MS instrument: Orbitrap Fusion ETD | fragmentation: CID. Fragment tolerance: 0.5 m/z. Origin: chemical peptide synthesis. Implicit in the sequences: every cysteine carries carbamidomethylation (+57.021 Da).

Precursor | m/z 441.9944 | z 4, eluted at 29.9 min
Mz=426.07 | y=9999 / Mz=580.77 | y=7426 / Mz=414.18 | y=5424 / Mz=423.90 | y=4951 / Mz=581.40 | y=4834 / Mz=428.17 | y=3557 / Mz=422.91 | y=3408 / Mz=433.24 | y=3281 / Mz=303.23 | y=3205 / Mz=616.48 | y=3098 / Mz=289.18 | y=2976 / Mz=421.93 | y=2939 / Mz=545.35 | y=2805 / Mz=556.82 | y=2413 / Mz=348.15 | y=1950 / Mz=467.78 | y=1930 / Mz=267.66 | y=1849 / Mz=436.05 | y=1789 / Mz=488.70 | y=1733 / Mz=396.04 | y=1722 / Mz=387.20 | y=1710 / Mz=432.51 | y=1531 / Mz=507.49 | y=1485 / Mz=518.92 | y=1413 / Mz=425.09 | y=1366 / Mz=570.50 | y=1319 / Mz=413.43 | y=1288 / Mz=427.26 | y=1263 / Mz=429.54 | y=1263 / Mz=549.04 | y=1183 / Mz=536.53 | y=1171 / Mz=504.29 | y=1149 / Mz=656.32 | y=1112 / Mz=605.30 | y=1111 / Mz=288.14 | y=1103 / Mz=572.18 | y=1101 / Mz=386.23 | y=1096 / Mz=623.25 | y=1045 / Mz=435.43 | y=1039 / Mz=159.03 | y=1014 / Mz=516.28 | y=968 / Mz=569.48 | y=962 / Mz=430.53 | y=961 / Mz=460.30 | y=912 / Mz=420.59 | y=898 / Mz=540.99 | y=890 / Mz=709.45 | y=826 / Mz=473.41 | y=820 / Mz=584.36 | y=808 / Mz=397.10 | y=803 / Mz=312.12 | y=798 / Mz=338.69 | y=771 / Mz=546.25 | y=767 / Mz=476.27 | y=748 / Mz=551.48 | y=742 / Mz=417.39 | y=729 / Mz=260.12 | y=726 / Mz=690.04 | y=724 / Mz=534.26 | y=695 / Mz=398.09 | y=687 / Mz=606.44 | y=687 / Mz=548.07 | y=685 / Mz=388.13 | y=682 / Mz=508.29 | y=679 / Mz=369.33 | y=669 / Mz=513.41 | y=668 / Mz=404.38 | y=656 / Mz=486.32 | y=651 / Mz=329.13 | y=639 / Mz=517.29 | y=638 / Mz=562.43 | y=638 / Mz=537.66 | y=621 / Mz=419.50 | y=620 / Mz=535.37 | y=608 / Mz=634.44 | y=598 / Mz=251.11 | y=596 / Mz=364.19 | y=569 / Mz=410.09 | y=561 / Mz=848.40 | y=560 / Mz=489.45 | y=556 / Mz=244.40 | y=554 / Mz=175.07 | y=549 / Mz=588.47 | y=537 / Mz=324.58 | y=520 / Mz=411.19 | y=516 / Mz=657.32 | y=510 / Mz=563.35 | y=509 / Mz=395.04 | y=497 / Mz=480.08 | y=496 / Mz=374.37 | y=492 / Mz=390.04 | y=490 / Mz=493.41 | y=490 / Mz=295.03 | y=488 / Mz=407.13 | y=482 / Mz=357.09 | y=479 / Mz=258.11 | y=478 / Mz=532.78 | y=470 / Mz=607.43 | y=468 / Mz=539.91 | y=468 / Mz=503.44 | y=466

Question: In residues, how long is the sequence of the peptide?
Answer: Residue count: 15.

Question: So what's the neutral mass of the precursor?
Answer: Evaluating 4 × (m/z − 1.00728) gives 1763.948 Da.

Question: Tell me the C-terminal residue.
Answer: Arginine, written R.

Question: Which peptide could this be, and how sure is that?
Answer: PLHWAAIKGQM(+15.99)EVIR
Reliability: almost certain

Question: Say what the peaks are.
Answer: 159.03 immonium W | 175.07 y1 | 267.66 b4²⁺ | 288.14 y2 | 303.23 b5²⁺ | 348.15 b3 | 387.20 y3 | 488.70 y8²⁺ | 516.28 y4 | 534.26 b4 | 545.35 y9²⁺ | 556.82 y14³⁺ | 580.77 y10²⁺ | 605.30 b5 | 616.48 y11²⁺ | 709.45 y12²⁺ | 848.40 y7

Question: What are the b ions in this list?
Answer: b3, b4 and b5.

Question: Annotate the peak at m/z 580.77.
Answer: Peak m/z 580.77 -> y10²⁺: the last 10 residues (AIKGQMEVIR), charge 2+.

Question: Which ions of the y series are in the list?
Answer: y1, y2, y3, y4, y7, y8, y9, y10, y11, y12 and y14.